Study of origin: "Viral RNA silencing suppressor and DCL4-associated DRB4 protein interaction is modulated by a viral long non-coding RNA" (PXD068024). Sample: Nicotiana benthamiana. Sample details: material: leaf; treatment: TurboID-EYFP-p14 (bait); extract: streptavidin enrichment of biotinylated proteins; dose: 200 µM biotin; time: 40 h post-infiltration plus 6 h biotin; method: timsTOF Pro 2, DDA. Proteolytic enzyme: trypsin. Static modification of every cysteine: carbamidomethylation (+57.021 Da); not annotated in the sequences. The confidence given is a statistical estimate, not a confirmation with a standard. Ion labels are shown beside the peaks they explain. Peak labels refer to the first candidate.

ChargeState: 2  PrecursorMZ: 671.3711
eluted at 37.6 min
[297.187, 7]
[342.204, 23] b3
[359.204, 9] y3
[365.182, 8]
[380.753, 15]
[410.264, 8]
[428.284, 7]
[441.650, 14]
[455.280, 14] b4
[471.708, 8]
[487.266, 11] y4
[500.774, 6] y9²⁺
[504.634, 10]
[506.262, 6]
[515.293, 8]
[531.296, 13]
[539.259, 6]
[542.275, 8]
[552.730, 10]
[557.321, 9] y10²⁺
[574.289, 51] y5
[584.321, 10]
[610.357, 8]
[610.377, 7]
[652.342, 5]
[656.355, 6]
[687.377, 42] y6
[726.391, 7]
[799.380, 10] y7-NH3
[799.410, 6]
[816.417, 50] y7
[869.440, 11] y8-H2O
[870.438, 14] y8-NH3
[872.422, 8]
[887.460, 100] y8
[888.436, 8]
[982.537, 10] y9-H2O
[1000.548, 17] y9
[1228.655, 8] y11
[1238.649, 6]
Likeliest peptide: IDLLAEISQSPR
Chance of being right: 0.99
Chemical formula: C58H100N16O20
Theoretical neutral mass: 1340.7300 Da
Share of listed intensity explained: 66%
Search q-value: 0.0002
Precursor neutral mass: 1340.728 Da